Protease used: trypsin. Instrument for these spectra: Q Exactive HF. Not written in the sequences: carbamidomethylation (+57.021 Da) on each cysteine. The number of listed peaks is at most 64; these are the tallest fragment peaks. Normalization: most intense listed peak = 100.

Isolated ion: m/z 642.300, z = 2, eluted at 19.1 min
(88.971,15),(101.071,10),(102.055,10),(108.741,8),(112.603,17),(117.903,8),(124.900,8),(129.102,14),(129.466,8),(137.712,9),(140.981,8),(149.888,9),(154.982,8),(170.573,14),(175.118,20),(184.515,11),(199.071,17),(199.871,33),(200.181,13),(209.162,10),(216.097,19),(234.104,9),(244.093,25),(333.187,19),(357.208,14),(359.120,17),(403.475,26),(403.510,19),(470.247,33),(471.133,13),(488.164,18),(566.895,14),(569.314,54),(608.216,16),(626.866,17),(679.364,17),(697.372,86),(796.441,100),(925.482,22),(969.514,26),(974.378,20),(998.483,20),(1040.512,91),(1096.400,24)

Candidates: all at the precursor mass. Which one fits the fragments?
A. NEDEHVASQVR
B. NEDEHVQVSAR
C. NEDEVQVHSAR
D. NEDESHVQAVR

C, which is NEDEVQVHSAR. The b and y ions that match come to 7 for A, 8 for B, 11 for C and 7 for D.

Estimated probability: 99%
Peaks accounted for:
y1 175.12
y3 333.19
y4 470.25
y5 569.31
y6 697.37
y7 796.44
y8 925.48
y9 1040.51
b2 244.09
b3 359.12
b4 488.16
y6-H2O 679.36
b4-NH3 471.13
a2 216.10
imm(Q) 101.07
imm(E) 102.06